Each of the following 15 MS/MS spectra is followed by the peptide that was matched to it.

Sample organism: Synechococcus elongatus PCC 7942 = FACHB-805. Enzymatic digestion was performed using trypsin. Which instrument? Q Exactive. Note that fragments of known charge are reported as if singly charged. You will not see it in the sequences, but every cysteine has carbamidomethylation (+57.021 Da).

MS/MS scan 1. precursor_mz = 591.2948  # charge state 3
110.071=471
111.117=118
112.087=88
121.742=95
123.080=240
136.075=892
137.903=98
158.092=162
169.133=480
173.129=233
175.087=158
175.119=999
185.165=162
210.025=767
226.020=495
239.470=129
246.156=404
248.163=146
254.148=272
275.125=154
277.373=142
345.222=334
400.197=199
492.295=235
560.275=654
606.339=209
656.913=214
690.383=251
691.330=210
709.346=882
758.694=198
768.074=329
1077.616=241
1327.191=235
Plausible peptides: {"VYHHTAPVNM[Oxidation]NFGIR": "90%"}
Mods: oxidation on M10 | Elemental formula: C79H118N24O21S | Bonds covered: 6 of 14 | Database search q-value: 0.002
Interpreted peaks:
110.071=471 (immonium H)
111.117=118 (none)
112.087=88 (immonium R-NH3)
121.742=95 (none)
123.080=240 (none)
136.075=892 (immonium Y)
137.903=98 (none)
158.092=162 (y_1-NH3)
169.133=480 (none)
173.129=233 (none)
175.087=158 (none)
175.119=999 (y_1)
185.165=162 (none)
210.025=767 (none)
226.020=495 (none)
239.470=129 (none)
246.156=404 (none)
248.163=146 (none)
254.148=272 (none)
275.125=154 (int(HH))
277.373=142 (none)
345.222=334 (y_3)
400.197=199 (b_3)
492.295=235 (y_4)
560.275=654 (none)
606.339=209 (y_5)
656.913=214 (none)
690.383=251 (none)
691.330=210 (b_6-H2O)
709.346=882 (b_6)
758.694=198 (none)
768.074=329 (none)
1077.616=241 (none)
1327.191=235 (none)

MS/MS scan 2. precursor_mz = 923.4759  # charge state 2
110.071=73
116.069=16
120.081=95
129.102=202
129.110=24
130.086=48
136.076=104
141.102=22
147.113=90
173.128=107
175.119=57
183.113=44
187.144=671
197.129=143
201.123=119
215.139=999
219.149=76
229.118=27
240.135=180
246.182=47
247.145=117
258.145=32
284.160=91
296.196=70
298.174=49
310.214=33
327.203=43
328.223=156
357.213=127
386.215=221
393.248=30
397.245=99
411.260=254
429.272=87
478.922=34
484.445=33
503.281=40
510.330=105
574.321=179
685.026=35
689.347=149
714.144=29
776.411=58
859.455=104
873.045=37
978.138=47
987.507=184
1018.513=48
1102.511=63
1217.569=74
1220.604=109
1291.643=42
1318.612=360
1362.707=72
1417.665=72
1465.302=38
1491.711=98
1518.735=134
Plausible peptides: {"TLITVTDDGAGIDAEQVK": "99%"}
Mods: none | Elemental formula: C78H132N20O31 | Bonds covered: 11 of 17 | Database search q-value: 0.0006
Interpreted peaks:
110.071=73 (none)
116.069=16 (none)
120.081=95 (none)
129.102=202 (y_1-H2O)
129.110=24 (none)
130.086=48 (y_1-NH3)
136.076=104 (none)
141.102=22 (none)
147.113=90 (y_1)
173.128=107 (int(TV-CO))
175.119=57 (none)
183.113=44 (int(TV-H2O))
187.144=671 (a_2)
197.129=143 (b_2-H2O)
201.123=119 (int(TV))
215.139=999 (b_2)
219.149=76 (none)
229.118=27 (int(ID))
240.135=180 (none)
246.182=47 (y_2)
247.145=117 (none)
258.145=32 (none)
284.160=91 (none)
296.196=70 (none)
298.174=49 (none)
310.214=33 (b_3-H2O)
327.203=43 (none)
328.223=156 (b_3)
357.213=127 (y_3-NH3)
386.215=221 (none)
393.248=30 (none)
397.245=99 (none)
411.260=254 (b_4-H2O)
429.272=87 (b_4)
478.922=34 (none)
484.445=33 (none)
503.281=40 (y_4)
510.330=105 (b_5-H2O)
574.321=179 (y_5)
685.026=35 (none)
689.347=149 (y_6)
714.144=29 (none)
776.411=58 (none)
859.455=104 (none)
873.045=37 (none)
978.138=47 (none)
987.507=184 (b_10)
1018.513=48 (none)
1102.511=63 (none)
1217.569=74 (y_12)
1220.604=109 (none)
1291.643=42 (none)
1318.612=360 (y_13)
1362.707=72 (none)
1417.665=72 (y_14)
1465.302=38 (none)
1491.711=98 (none)
1518.735=134 (y_15)

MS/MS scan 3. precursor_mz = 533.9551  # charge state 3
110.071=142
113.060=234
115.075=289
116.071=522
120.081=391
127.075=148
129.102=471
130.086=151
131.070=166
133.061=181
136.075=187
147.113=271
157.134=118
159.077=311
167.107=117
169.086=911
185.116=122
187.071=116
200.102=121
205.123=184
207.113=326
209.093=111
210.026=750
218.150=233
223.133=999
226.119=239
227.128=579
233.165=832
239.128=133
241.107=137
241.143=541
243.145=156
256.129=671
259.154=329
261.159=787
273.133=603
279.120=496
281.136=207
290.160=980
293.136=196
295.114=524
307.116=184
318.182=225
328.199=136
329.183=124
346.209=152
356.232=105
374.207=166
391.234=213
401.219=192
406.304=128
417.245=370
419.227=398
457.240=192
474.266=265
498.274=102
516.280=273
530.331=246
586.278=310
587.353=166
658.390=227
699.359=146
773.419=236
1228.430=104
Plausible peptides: {"SFLHVTADQAIAQAK": "90%"}
Mods: none | Elemental formula: C71H114N20O22 | Bonds covered: 5 of 14 | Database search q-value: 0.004
Interpreted peaks:
110.071=142 (immonium H)
113.060=234 (none)
115.075=289 (none)
116.071=522 (none)
120.081=391 (immonium F)
127.075=148 (none)
129.102=471 (y_1-H2O)
130.086=151 (y_1-NH3)
131.070=166 (none)
133.061=181 (none)
136.075=187 (none)
147.113=271 (y_1)
157.134=118 (none)
159.077=311 (none)
167.107=117 (none)
169.086=911 (none)
185.116=122 (none)
187.071=116 (none)
200.102=121 (none)
205.123=184 (none)
207.113=326 (a_2)
209.093=111 (none)
210.026=750 (none)
218.150=233 (y_2)
223.133=999 (none)
226.119=239 (none)
227.128=579 (none)
233.165=832 (none)
239.128=133 (none)
241.107=137 (none)
241.143=541 (none)
243.145=156 (none)
256.129=671 (none)
259.154=329 (none)
261.159=787 (none)
273.133=603 (none)
279.120=496 (none)
281.136=207 (none)
290.160=980 (none)
293.136=196 (none)
295.114=524 (none)
307.116=184 (none)
318.182=225 (none)
328.199=136 (y_3-H2O)
329.183=124 (y_3-NH3)
346.209=152 (y_3)
356.232=105 (none)
374.207=166 (none)
391.234=213 (none)
401.219=192 (none)
406.304=128 (none)
417.245=370 (y_4)
419.227=398 (none)
457.240=192 (none)
474.266=265 (none)
498.274=102 (none)
516.280=273 (none)
530.331=246 (y_5)
586.278=310 (none)
587.353=166 (none)
658.390=227 (none)
699.359=146 (none)
773.419=236 (none)
1228.430=104 (none)

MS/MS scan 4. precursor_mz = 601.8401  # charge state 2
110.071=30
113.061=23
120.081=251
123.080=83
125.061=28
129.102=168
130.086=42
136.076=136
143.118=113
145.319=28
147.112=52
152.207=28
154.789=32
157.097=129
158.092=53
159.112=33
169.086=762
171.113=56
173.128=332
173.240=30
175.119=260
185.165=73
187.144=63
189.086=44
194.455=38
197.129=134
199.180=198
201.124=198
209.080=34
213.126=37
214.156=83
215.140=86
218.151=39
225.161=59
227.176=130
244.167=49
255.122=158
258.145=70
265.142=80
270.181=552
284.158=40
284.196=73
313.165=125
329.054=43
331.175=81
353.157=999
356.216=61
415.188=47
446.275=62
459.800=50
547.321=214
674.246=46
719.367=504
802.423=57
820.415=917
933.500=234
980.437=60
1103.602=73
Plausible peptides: {"VGLLTGDTSIAR": "99%"}
Mods: none | Elemental formula: C51H91N15O18 | Bonds covered: 8 of 11 | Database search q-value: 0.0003
Interpreted peaks:
110.071=30 (none)
113.061=23 (none)
120.081=251 (none)
123.080=83 (none)
125.061=28 (none)
129.102=168 (a_2)
130.086=42 (none)
136.076=136 (none)
143.118=113 (none)
145.319=28 (none)
147.112=52 (none)
152.207=28 (none)
154.789=32 (none)
157.097=129 (b_2)
158.092=53 (y_1-NH3)
159.112=33 (none)
169.086=762 (none)
171.113=56 (none)
173.128=332 (none)
173.240=30 (none)
175.119=260 (y_1)
185.165=73 (none)
187.144=63 (none)
189.086=44 (none)
194.455=38 (none)
197.129=134 (none)
199.180=198 (none)
201.124=198 (none)
209.080=34 (none)
213.126=37 (none)
214.156=83 (none)
215.140=86 (none)
218.151=39 (none)
225.161=59 (none)
227.176=130 (none)
244.167=49 (none)
255.122=158 (none)
258.145=70 (none)
265.142=80 (none)
270.181=552 (b_3)
284.158=40 (none)
284.196=73 (int(GLL))
313.165=125 (none)
329.054=43 (none)
331.175=81 (none)
353.157=999 (none)
356.216=61 (none)
415.188=47 (none)
446.275=62 (y_4)
459.800=50 (none)
547.321=214 (y_5)
674.246=46 (none)
719.367=504 (y_7)
802.423=57 (none)
820.415=917 (y_8)
933.500=234 (y_9)
980.437=60 (none)
1103.602=73 (y_11)

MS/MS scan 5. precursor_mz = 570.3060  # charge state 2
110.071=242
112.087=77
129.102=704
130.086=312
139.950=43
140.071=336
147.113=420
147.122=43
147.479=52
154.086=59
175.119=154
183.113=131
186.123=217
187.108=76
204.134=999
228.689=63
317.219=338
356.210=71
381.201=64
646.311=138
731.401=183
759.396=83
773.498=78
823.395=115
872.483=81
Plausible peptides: {"HRDM[Oxidation]PGIIGK": "90%"}
Mods: oxidation on M4 | Elemental formula: C48H82N16O14S | Bonds covered: 3 of 9 | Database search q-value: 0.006
Interpreted peaks:
110.071=242 (immonium H)
112.087=77 (immonium R-NH3)
129.102=704 (y_1-H2O)
130.086=312 (y_1-NH3)
139.950=43 (none)
140.071=336 (none)
147.113=420 (y_1)
147.122=43 (none)
147.479=52 (none)
154.086=59 (none)
175.119=154 (none)
183.113=131 (none)
186.123=217 (y_2-H2O)
187.108=76 (y_2-NH3)
204.134=999 (y_2)
228.689=63 (none)
317.219=338 (y_3)
356.210=71 (none)
381.201=64 (a_3)
646.311=138 (b_6-CH4SO)
731.401=183 (none)
759.396=83 (b_7-CH4SO)
773.498=78 (none)
823.395=115 (b_7)
872.483=81 (none)

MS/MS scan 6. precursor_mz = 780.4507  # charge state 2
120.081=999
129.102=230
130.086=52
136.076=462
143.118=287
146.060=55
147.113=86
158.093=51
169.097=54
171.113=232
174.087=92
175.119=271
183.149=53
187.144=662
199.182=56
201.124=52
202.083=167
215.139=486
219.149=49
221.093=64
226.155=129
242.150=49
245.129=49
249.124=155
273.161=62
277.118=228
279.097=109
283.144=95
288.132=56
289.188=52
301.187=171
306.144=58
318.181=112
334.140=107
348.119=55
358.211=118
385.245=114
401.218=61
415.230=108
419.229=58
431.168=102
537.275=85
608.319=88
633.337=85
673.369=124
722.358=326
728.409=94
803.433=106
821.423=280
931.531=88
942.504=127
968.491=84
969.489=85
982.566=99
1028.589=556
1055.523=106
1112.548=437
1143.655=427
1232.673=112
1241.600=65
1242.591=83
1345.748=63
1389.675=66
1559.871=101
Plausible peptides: {"TILGFPKAVFAGGPGK": "99%"}
Mods: none | Elemental formula: C75H118N18O18 | Bonds covered: 11 of 15 | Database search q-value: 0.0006
Interpreted peaks:
120.081=999 (immonium F)
129.102=230 (y_1-H2O)
130.086=52 (y_1-NH3)
136.076=462 (none)
143.118=287 (none)
146.060=55 (none)
147.113=86 (y_1)
158.093=51 (none)
169.097=54 (none)
171.113=232 (none)
174.087=92 (none)
175.119=271 (none)
183.149=53 (none)
187.144=662 (a_2)
199.182=56 (none)
201.124=52 (none)
202.083=167 (none)
215.139=486 (b_2)
219.149=49 (none)
221.093=64 (none)
226.155=129 (none)
242.150=49 (none)
245.129=49 (none)
249.124=155 (none)
273.161=62 (none)
277.118=228 (none)
279.097=109 (none)
283.144=95 (none)
288.132=56 (none)
289.188=52 (none)
301.187=171 (y_3)
306.144=58 (none)
318.181=112 (int(LGF))
334.140=107 (none)
348.119=55 (none)
358.211=118 (y_4)
385.245=114 (b_4)
401.218=61 (none)
415.230=108 (y_5)
419.229=58 (none)
431.168=102 (none)
537.275=85 (none)
608.319=88 (none)
633.337=85 (y_7)
673.369=124 (none)
722.358=326 (none)
728.409=94 (none)
803.433=106 (y_9)
821.423=280 (none)
931.531=88 (y_10)
942.504=127 (none)
968.491=84 (none)
969.489=85 (none)
982.566=99 (none)
1028.589=556 (y_11)
1055.523=106 (none)
1112.548=437 (none)
1143.655=427 (none)
1232.673=112 (y_13)
1241.600=65 (none)
1242.591=83 (none)
1345.748=63 (y_14)
1389.675=66 (none)
1559.871=101 (none)

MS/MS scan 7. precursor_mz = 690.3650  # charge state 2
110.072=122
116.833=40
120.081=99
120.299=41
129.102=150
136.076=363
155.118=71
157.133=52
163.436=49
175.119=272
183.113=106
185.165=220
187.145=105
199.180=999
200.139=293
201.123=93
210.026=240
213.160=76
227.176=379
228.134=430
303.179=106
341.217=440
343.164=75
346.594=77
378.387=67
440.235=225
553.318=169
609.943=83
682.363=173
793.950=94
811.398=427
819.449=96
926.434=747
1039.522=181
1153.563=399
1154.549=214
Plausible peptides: {"LLNLDEELHQR": "99%"}
Mods: none | Elemental formula: C59H98N18O20 | Bonds covered: 9 of 10 | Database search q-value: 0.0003
Interpreted peaks:
110.072=122 (immonium H)
116.833=40 (none)
120.081=99 (none)
120.299=41 (none)
129.102=150 (none)
136.076=363 (none)
155.118=71 (none)
157.133=52 (none)
163.436=49 (none)
175.119=272 (y_1)
183.113=106 (none)
185.165=220 (none)
187.145=105 (none)
199.180=999 (a_2)
200.139=293 (int(LN-CO))
201.123=93 (none)
210.026=240 (none)
213.160=76 (none)
227.176=379 (b_2)
228.134=430 (int(LN))
303.179=106 (y_2)
341.217=440 (b_3)
343.164=75 (int(NLD))
346.594=77 (none)
378.387=67 (none)
440.235=225 (y_3)
553.318=169 (y_4)
609.943=83 (none)
682.363=173 (y_5)
793.950=94 (none)
811.398=427 (y_6)
819.449=96 (none)
926.434=747 (y_7)
1039.522=181 (y_8)
1153.563=399 (y_9)
1154.549=214 (none)

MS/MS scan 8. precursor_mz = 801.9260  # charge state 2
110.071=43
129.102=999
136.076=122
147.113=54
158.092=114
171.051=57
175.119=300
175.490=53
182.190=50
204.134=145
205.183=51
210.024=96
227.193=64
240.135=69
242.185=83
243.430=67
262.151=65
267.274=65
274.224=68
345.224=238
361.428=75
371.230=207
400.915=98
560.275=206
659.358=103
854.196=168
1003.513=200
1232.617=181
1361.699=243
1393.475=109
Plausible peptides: {"LKETQANTGLSDAVR": "90%"}
Mods: none | Elemental formula: C66H115N21O25 | Bonds covered: 5 of 14 | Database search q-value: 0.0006
Interpreted peaks:
110.071=43 (none)
129.102=999 (none)
136.076=122 (none)
147.113=54 (none)
158.092=114 (y_1-NH3)
171.051=57 (none)
175.119=300 (y_1)
175.490=53 (none)
182.190=50 (none)
204.134=145 (none)
205.183=51 (none)
210.024=96 (none)
227.193=64 (none)
240.135=69 (none)
242.185=83 (b_2)
243.430=67 (none)
262.151=65 (none)
267.274=65 (none)
274.224=68 (none)
345.224=238 (y_3)
361.428=75 (none)
371.230=207 (b_3)
400.915=98 (none)
560.275=206 (none)
659.358=103 (none)
854.196=168 (none)
1003.513=200 (y_10)
1232.617=181 (y_12)
1361.699=243 (none)
1393.475=109 (none)

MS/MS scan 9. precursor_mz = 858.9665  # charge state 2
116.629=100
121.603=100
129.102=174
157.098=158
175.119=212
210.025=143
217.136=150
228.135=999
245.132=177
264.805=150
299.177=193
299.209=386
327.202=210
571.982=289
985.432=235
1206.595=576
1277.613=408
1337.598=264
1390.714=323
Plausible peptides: {"VGAVLASESSGLDDLKR": "90%"}
Mods: none | Elemental formula: C72H125N21O27 | Bonds covered: 5 of 16 | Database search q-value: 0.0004
Interpreted peaks:
116.629=100 (none)
121.603=100 (none)
129.102=174 (a_2)
157.098=158 (b_2)
175.119=212 (y_1)
210.025=143 (none)
217.136=150 (none)
228.135=999 (b_3)
245.132=177 (none)
264.805=150 (none)
299.177=193 (none)
299.209=386 (a_4)
327.202=210 (b_4)
571.982=289 (none)
985.432=235 (none)
1206.595=576 (y_11)
1277.613=408 (none)
1337.598=264 (none)
1390.714=323 (y_13)

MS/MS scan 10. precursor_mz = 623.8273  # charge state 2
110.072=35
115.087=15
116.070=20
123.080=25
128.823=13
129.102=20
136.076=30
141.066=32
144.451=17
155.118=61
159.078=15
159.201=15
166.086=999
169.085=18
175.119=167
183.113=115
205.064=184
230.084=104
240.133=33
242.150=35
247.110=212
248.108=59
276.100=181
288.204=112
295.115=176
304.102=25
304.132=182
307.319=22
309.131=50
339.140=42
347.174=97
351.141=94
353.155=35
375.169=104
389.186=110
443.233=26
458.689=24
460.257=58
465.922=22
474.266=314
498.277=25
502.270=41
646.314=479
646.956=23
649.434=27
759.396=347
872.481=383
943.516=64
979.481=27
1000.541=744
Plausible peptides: {"VM[Oxidation]GALLGDGEIR": "99%"}
Mods: oxidation on M2 | Elemental formula: C52H91N15O18S | Bonds covered: 8 of 11 | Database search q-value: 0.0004
Interpreted peaks:
110.072=35 (none)
115.087=15 (none)
116.070=20 (none)
123.080=25 (none)
128.823=13 (none)
129.102=20 (none)
136.076=30 (none)
141.066=32 (none)
144.451=17 (none)
155.118=61 (none)
159.078=15 (none)
159.201=15 (none)
166.086=999 (none)
169.085=18 (none)
175.119=167 (y_1)
183.113=115 (b_2-CH4SO)
205.064=184 (int(M[Oxidation]G))
230.084=104 (none)
240.133=33 (b_3-CH4SO)
242.150=35 (int(GAL))
247.110=212 (b_2)
248.108=59 (none)
276.100=181 (int(M[Oxidation]GA))
288.204=112 (y_2)
295.115=176 (none)
304.102=25 (none)
304.132=182 (b_3)
307.319=22 (none)
309.131=50 (none)
339.140=42 (none)
347.174=97 (a_4)
351.141=94 (none)
353.155=35 (none)
375.169=104 (b_4)
389.186=110 (int(M[Oxidation]GAL))
443.233=26 (none)
458.689=24 (none)
460.257=58 (none)
465.922=22 (none)
474.266=314 (y_4)
498.277=25 (none)
502.270=41 (none)
646.314=479 (y_6)
646.956=23 (none)
649.434=27 (none)
759.396=347 (y_7)
872.481=383 (y_8)
943.516=64 (y_9)
979.481=27 (none)
1000.541=744 (y_10)

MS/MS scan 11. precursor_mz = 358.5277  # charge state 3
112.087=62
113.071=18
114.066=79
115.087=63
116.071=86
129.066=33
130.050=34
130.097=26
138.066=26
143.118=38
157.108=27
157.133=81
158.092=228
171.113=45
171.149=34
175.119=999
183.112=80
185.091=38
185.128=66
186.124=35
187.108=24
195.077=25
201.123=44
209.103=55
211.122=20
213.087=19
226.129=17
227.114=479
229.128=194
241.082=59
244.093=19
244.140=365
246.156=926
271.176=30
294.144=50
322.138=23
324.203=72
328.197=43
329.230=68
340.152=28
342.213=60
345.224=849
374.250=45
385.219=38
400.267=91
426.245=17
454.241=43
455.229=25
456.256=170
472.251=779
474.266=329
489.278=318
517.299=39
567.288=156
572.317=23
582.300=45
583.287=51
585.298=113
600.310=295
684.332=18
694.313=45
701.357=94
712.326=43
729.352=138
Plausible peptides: {"SRLDQEVAR": "99%"}
Mods: none | Elemental formula: C43H76N16O16 | Bonds covered: 6 of 8 | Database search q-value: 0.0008
Interpreted peaks:
112.087=62 (immonium R-NH3)
113.071=18 (none)
114.066=79 (none)
115.087=63 (none)
116.071=86 (none)
129.066=33 (none)
130.050=34 (none)
130.097=26 (none)
138.066=26 (none)
143.118=38 (int(VA-CO))
157.108=27 (y_1-H2O)
157.133=81 (none)
158.092=228 (y_1-NH3)
171.113=45 (int(VA))
171.149=34 (none)
175.119=999 (y_1)
183.112=80 (none)
185.091=38 (none)
185.128=66 (none)
186.124=35 (none)
187.108=24 (none)
195.077=25 (none)
201.123=44 (none)
209.103=55 (none)
211.122=20 (none)
213.087=19 (none)
226.129=17 (b_2-H2O)
227.114=479 (b_2-NH3)
229.128=194 (y_2-NH3)
241.082=59 (none)
244.093=19 (int(DQ))
244.140=365 (b_2)
246.156=926 (y_2)
271.176=30 (none)
294.144=50 (none)
322.138=23 (none)
324.203=72 (none)
328.197=43 (y_3-NH3)
329.230=68 (a_3)
340.152=28 (none)
342.213=60 (none)
345.224=849 (y_3)
374.250=45 (none)
385.219=38 (int(RLD))
400.267=91 (none)
426.245=17 (none)
454.241=43 (b_4-H2O)
455.229=25 (b_4-NH3)
456.256=170 (y_4-H2O)
472.251=779 (b_4)
474.266=329 (y_4)
489.278=318 (none)
517.299=39 (none)
567.288=156 (none)
572.317=23 (a_5)
582.300=45 (b_5-H2O)
583.287=51 (b_5-NH3)
585.298=113 (y_5-NH3)
600.310=295 (b_5)
684.332=18 (none)
694.313=45 (none)
701.357=94 (a_6)
712.326=43 (b_6-NH3)
729.352=138 (b_6)

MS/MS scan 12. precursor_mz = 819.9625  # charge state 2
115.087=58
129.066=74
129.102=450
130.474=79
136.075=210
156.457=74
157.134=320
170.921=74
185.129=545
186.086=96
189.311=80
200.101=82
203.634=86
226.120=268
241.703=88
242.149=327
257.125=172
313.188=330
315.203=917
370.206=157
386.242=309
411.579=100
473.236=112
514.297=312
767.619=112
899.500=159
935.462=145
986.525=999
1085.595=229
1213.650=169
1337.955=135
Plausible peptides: {"LALGAQVSANTVGAAPAK": "90%"}
Mods: none | Elemental formula: C71H123N21O23 | Bonds covered: 8 of 17 | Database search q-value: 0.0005
Interpreted peaks:
115.087=58 (none)
129.066=74 (int(GA))
129.102=450 (y_1-H2O)
130.474=79 (none)
136.075=210 (none)
156.457=74 (none)
157.134=320 (a_2)
170.921=74 (none)
185.129=545 (b_2)
186.086=96 (int(AN))
189.311=80 (none)
200.101=82 (int(AQ))
203.634=86 (none)
226.120=268 (none)
241.703=88 (none)
242.149=327 (int(ALG))
257.125=172 (int(GAQ))
313.188=330 (int(ALGA))
315.203=917 (y_3)
370.206=157 (int(LGAQ))
386.242=309 (y_4)
411.579=100 (none)
473.236=112 (none)
514.297=312 (y_6)
767.619=112 (none)
899.500=159 (y_10)
935.462=145 (none)
986.525=999 (y_11)
1085.595=229 (y_12)
1213.650=169 (y_13)
1337.955=135 (none)

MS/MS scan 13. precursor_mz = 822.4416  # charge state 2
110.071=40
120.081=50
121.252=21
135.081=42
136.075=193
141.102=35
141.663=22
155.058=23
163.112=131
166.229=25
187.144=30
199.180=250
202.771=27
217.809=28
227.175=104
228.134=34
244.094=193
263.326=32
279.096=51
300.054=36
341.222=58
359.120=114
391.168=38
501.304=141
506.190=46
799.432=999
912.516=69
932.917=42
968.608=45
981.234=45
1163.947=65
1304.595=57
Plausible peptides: {"LLNEDFIPNSPSLGK": "90%"}
Mods: none | Elemental formula: C74H118N18O24 | Bonds covered: 5 of 14 | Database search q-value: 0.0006
Interpreted peaks:
110.071=40 (none)
120.081=50 (immonium F)
121.252=21 (none)
135.081=42 (none)
136.075=193 (none)
141.102=35 (none)
141.663=22 (none)
155.058=23 (none)
163.112=131 (none)
166.229=25 (none)
187.144=30 (none)
199.180=250 (a_2)
202.771=27 (none)
217.809=28 (none)
227.175=104 (b_2)
228.134=34 (int(LN))
244.094=193 (int(NE))
263.326=32 (none)
279.096=51 (none)
300.054=36 (none)
341.222=58 (b_3)
359.120=114 (int(NED))
391.168=38 (none)
501.304=141 (y_5)
506.190=46 (int(NEDF))
799.432=999 (y_8)
912.516=69 (y_9)
932.917=42 (none)
968.608=45 (none)
981.234=45 (none)
1163.947=65 (none)
1304.595=57 (none)

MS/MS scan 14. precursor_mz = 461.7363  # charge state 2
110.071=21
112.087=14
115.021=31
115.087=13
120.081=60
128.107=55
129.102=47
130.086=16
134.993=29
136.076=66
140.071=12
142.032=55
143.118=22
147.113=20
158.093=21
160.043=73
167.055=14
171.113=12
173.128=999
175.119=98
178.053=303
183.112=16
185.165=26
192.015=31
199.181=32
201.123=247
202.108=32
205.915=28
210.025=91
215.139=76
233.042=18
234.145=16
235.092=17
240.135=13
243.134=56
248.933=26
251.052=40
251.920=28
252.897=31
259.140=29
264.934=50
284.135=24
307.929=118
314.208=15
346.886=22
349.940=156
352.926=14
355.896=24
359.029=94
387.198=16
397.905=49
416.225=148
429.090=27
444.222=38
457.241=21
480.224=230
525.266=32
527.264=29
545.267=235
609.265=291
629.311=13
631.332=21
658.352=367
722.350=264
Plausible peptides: {"SIIEGM[Oxidation]TR": "95%"}
Mods: oxidation on M6 | Elemental formula: C37H67N11O14S | Bonds covered: 4 of 7 | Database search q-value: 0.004
Interpreted peaks:
110.071=21 (none)
112.087=14 (immonium R-NH3)
115.021=31 (none)
115.087=13 (none)
120.081=60 (none)
128.107=55 (none)
129.102=47 (none)
130.086=16 (none)
134.993=29 (none)
136.076=66 (none)
140.071=12 (none)
142.032=55 (none)
143.118=22 (none)
147.113=20 (none)
158.093=21 (y_1-NH3)
160.043=73 (none)
167.055=14 (none)
171.113=12 (none)
173.128=999 (a_2)
175.119=98 (y_1)
178.053=303 (none)
183.112=16 (b_2-H2O)
185.165=26 (none)
192.015=31 (none)
199.181=32 (none)
201.123=247 (b_2)
202.108=32 (none)
205.915=28 (none)
210.025=91 (none)
215.139=76 (int(IE-CO))
233.042=18 (none)
234.145=16 (none)
235.092=17 (none)
240.135=13 (none)
243.134=56 (int(IE))
248.933=26 (none)
251.052=40 (none)
251.920=28 (none)
252.897=31 (none)
259.140=29 (y_2-NH3)
264.934=50 (none)
284.135=24 (none)
307.929=118 (none)
314.208=15 (b_3)
346.886=22 (none)
349.940=156 (none)
352.926=14 (none)
355.896=24 (none)
359.029=94 (none)
387.198=16 (none)
397.905=49 (none)
416.225=148 (y_4-CH4SO)
429.090=27 (none)
444.222=38 (none)
457.241=21 (none)
480.224=230 (y_4)
525.266=32 (none)
527.264=29 (none)
545.267=235 (y_5-CH4SO)
609.265=291 (y_5)
629.311=13 (none)
631.332=21 (none)
658.352=367 (y_6-CH4SO)
722.350=264 (y_6)

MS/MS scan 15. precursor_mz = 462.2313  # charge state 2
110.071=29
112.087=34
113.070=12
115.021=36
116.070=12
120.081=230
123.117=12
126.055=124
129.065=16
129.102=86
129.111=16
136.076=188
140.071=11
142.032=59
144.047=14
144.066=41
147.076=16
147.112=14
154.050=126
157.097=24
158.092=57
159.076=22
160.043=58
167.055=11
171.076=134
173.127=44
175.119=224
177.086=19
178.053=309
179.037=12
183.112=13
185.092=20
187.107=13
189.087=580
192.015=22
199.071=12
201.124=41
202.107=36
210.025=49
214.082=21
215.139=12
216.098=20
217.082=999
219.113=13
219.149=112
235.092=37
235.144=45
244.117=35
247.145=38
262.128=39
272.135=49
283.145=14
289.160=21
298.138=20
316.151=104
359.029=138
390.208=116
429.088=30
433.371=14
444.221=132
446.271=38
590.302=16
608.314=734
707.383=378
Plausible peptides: {"SEVFATNR": "95%"}
Mods: none | Elemental formula: C39H62N12O14 | Bonds covered: 5 of 7 | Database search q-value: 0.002
Interpreted peaks:
110.071=29 (none)
112.087=34 (immonium R-NH3)
113.070=12 (none)
115.021=36 (none)
116.070=12 (none)
120.081=230 (immonium F)
123.117=12 (none)
126.055=124 (none)
129.065=16 (none)
129.102=86 (none)
129.111=16 (none)
136.076=188 (none)
140.071=11 (none)
142.032=59 (none)
144.047=14 (none)
144.066=41 (none)
147.076=16 (none)
147.112=14 (none)
154.050=126 (none)
157.097=24 (none)
158.092=57 (y_1-NH3)
159.076=22 (none)
160.043=58 (none)
167.055=11 (none)
171.076=134 (none)
173.127=44 (none)
175.119=224 (y_1)
177.086=19 (none)
178.053=309 (none)
179.037=12 (none)
183.112=13 (none)
185.092=20 (none)
187.107=13 (none)
189.087=580 (a_2)
192.015=22 (none)
199.071=12 (b_2-H2O)
201.124=41 (none)
202.107=36 (none)
210.025=49 (none)
214.082=21 (none)
215.139=12 (none)
216.098=20 (int(TN))
217.082=999 (b_2)
219.113=13 (int(FA))
219.149=112 (int(VF-CO))
235.092=37 (none)
235.144=45 (none)
244.117=35 (none)
247.145=38 (int(VF))
262.128=39 (none)
272.135=49 (y_2-NH3)
283.145=14 (none)
289.160=21 (y_2)
298.138=20 (b_3-H2O)
316.151=104 (b_3)
359.029=138 (none)
390.208=116 (y_3)
429.088=30 (none)
433.371=14 (none)
444.221=132 (y_4-NH3)
446.271=38 (none)
590.302=16 (y_5-H2O)
608.314=734 (y_5)
707.383=378 (y_6)